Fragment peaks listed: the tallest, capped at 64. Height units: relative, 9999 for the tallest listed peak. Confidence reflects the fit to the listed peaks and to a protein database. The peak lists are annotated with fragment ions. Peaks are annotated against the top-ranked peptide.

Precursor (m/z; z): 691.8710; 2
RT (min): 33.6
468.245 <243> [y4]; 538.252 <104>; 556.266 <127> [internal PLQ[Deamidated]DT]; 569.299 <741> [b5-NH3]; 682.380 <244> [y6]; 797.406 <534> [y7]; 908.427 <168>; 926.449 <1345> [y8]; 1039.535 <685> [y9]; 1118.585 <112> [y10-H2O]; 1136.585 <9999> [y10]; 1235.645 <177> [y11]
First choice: FVPLQ[Deamidated]DTISSFK
Confidence in the match: 0.99
Modifications: deamidation on Q5 | Matched intensity: 98% | Bonds covered: 7 of 11 | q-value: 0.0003 | Precursor neutral mass: 1381.727 Da | Order not shown by the fragments: T7-I8, S9-K12

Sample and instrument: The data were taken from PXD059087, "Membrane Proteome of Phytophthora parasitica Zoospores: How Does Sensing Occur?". Source species: Phytophthora nicotianae. Recorded for this sample: material: zoospore flagella membrane fraction; time: zoospore stage; medium: V8 liquid medium, then 2% water agar for 7 days, zoospores released in water; extract: membrane-enriched (Mem-PER), SDS-PAGE gel band in-gel tryptic digest. Digestion enzyme: trypsin. MS instrument: timsTOF Pro.